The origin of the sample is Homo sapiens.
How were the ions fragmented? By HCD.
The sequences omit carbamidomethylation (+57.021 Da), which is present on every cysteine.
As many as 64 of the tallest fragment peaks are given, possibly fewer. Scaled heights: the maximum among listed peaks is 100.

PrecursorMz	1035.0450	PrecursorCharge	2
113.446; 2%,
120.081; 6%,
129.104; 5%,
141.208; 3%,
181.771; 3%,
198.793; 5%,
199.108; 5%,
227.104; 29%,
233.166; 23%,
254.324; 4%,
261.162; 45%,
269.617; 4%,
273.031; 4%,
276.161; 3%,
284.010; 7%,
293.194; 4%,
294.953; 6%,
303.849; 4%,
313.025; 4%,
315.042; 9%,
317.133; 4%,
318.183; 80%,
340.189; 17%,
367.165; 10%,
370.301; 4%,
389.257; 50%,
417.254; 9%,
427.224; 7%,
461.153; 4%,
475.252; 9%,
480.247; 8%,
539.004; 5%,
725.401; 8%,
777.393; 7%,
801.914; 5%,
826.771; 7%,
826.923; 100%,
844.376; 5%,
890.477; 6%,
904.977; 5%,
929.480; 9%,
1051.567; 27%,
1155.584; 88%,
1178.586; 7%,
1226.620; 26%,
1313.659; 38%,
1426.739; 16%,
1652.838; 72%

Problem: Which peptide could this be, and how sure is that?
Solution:
#1 LFGVPELSAPEGFHIAQEK [99%]

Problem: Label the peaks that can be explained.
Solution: y2 (276.16); y4 (475.25); y6 (725.40); y8 (929.48); y10 (1155.58); y11 (1226.62); y12 (1313.66); y13 (1426.74); y15 (1652.84); y15++ (826.92); y17++ (904.98); b2 (261.16); b3 (318.18); b4 (417.25); y1-H2O (129.10); a2 (233.17); a4 (389.26); int PE-CO (199.11); int PE (227.10); int PEL (340.19); int PELS (427.22); imm(F) (120.08)

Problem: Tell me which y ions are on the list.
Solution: y2, y4, y6, y8, y10, y11, y12, y13, y15 and y17.

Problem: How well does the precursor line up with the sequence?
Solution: Theoretical m/z 1035.0387; mass error +6.0 ppm.